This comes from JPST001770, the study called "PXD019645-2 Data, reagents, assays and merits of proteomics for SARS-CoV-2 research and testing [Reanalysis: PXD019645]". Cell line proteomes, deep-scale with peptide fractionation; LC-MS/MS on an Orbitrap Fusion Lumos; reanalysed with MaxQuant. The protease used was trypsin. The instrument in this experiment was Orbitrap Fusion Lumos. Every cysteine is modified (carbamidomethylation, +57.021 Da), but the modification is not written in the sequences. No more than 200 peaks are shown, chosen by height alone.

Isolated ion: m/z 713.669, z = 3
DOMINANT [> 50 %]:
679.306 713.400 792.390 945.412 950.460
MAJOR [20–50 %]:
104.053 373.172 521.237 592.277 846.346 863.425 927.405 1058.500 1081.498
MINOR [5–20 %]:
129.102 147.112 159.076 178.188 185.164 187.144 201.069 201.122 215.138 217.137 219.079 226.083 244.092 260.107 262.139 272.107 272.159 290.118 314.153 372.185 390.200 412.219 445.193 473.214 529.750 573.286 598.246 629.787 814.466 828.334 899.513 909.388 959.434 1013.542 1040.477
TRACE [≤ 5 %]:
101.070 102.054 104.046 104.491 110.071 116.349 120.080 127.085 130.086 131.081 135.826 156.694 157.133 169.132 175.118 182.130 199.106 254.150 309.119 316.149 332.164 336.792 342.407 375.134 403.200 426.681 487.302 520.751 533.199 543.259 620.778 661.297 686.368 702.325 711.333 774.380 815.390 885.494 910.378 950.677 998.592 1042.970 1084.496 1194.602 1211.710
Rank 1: ENEKDTEVLMSALSAMQDK, very strong, 99%
Elemental formula: C87H147N23O35S2; Intensity explained: 76%; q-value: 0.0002; Measured neutral mass: 2137.985 Da
Fragment matches: 147.112: y1; 262.139: y2; 390.200: y3; 521.237: y4; 592.277: y5; 679.306: y6; 792.390: y7; 863.425: y8; 950.460: y9; 1081.498: y10; 244.092: b2; 846.346: b7; 945.412: b8; 473.214: b8²⁺; 1058.500: b9; 529.750: b9²⁺; 129.102: y1-H2O; 130.086: y1-NH3; 372.185: y3-H2O; 373.172: y3-NH3; 661.297: y6-H2O; 774.380: y7-H2O; 226.083: b2-H2O; 598.246: b5-H2O; 828.334: b7-H2O; 927.405: b8-H2O; 1040.477: b9-H2O; 520.751: b9-H2O²⁺; 629.787: b11-H2O²⁺; 102.054: a1; 131.081: internal SA-CO; 159.076: internal SA; 201.069: internal MS-H2O; 201.122: internal LS; 219.079: internal MS; 254.150: internal SAL-H2O; 260.107: internal MQ; 272.107: internal MSA-H2O; 272.159: internal SAL; 290.118: internal MSA; 314.153: internal LMS-H2O; 332.164: internal LMS; 375.134: internal MQD; 403.200: internal LMSA; 445.193: internal DTEV; 101.070: immonium Q; 104.053: immonium M